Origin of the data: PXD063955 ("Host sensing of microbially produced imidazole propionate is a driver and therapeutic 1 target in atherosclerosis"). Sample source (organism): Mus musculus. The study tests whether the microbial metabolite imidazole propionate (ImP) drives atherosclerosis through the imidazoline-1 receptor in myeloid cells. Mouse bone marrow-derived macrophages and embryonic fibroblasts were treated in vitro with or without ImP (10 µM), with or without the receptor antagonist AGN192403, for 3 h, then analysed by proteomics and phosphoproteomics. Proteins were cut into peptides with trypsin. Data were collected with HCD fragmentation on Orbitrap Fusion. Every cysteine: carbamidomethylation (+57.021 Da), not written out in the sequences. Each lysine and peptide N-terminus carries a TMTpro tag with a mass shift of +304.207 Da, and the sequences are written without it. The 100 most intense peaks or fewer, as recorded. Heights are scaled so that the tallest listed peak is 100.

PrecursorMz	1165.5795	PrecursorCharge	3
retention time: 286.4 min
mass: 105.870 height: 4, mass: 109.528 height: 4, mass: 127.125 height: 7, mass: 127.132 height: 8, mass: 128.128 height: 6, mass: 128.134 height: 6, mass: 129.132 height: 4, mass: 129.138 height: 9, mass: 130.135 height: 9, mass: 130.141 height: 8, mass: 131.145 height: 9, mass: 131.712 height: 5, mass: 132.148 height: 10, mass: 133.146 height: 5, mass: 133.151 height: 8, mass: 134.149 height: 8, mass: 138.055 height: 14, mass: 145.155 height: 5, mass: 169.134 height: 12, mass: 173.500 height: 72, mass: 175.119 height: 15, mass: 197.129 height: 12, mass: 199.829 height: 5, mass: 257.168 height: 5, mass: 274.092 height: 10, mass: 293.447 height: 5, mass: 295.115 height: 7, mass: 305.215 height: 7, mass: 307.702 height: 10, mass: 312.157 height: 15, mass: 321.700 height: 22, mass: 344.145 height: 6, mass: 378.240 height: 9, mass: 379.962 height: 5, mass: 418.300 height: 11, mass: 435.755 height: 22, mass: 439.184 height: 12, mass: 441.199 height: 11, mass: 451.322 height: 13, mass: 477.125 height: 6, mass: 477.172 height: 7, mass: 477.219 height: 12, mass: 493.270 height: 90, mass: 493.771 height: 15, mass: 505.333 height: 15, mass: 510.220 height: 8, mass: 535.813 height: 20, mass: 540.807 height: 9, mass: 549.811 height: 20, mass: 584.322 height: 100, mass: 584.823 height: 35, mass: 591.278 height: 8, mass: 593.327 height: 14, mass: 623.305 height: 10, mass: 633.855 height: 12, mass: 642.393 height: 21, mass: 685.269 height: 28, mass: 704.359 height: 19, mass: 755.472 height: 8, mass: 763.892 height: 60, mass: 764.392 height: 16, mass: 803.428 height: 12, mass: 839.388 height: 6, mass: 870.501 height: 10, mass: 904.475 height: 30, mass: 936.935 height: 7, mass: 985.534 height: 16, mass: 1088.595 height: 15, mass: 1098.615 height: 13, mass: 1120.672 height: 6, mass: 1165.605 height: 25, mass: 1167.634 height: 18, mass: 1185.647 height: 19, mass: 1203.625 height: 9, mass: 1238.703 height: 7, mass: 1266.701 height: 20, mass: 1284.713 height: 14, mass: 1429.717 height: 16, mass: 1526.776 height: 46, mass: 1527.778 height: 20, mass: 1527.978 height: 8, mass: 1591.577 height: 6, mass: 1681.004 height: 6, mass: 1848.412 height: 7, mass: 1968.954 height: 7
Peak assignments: 175.119 y(1) +R; 591.278 y(5); 704.359 y(6) +L; 803.428 y(7) +V; 904.475 y(8) +T; 1088.595 y(10) +AL; 1203.625 y(11) +D; 1429.717 y(13) +PE; 1526.776 y(14) +P; 763.892 y(14)²⁺; 418.300 b(1) +I; 505.333 b(2) +S; 642.393 b(3) +H; 321.700 b(3)²⁺; 755.472 b(4) +L; 378.240 b(4)²⁺; 870.501 b(5) +D; 435.755 b(5)²⁺; 985.534 b(6) +D; 493.270 b(6)²⁺; 1098.615 b(7) +L; 549.811 b(7)²⁺; 1185.647 b(8) +S; 593.327 b(8)²⁺; 1284.713 b(9) +V; 540.807 b(7)-H2O²⁺; 1167.634 b(8)-H2O; 584.322 b(8)-H2O²⁺; 1266.701 b(9)-H2O; 633.855 b(9)-H2O²⁺; 169.134 internal VP-CO; 197.129 internal VP; 312.157 internal PVD; 344.145 internal LDD; 439.184 internal EDPP; 441.199 internal PVDE; 510.220 internal PPEDA; 623.305 internal PPEDAL; 685.269 internal PVDEED; 305.215 tag ion; 127.125 reporter; 127.132 reporter; 128.128 reporter; 128.134 reporter; 129.132 reporter; 129.138 reporter; 130.135 reporter; 130.141 reporter; 131.145 reporter; 132.148 reporter; 133.146 reporter; 133.151 reporter; 134.149 reporter; 493.771 b(6)²⁺ 13C; 584.823 b(8)-H2O²⁺ 13C; 764.392 y(14)²⁺ 13C; 1527.778 y(14) 13C
Possible sequences:
1) ISHLDDLSVPVDEEDPPEDALTVLTAEDR [0.99]
Mods: only the fixed ones | Formula: C144[13C]7H241N35[15N]2O57 | Backbone bonds with an ion: 18 of 28 | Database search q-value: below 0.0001 | From protein: Pseudouridylate synthase 7 homolog (Pus7, Q91VU7) | Residues: 147-175 | Organism: Mus musculus | Stretches of unproven order: P10-D15, P17-E18, A20-L21, T25-D28